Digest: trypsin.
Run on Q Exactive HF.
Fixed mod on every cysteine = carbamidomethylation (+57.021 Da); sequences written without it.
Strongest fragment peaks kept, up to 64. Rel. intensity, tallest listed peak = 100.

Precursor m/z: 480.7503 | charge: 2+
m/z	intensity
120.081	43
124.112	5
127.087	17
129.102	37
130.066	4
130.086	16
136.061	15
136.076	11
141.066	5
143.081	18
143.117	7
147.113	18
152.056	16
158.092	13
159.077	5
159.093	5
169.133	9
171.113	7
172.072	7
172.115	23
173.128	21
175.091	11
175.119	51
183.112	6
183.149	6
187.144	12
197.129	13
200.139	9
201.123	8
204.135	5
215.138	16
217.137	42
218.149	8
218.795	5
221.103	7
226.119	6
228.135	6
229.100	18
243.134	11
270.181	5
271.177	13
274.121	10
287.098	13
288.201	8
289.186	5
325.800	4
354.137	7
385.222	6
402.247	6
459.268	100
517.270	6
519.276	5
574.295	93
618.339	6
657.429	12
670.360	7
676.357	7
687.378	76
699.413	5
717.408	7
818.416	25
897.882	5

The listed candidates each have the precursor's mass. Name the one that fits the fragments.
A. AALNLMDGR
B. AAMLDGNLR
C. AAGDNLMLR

Answer: B, AAMLDGNLR.

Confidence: very strong
Fragment ions: 175.119 (y1), 288.201 (y2), 402.247 (y3), 459.268 (y4), 574.295 (y5), 687.378 (y6), 818.416 (y7), 143.081 (b2), 274.121 (b3), 158.092 (y1-NH3), 271.177 (y2-NH3), 385.222 (y3-NH3), 172.072 (internal GN), 200.139 (internal NL-CO), 228.135 (internal NL), 287.098 (internal DGN)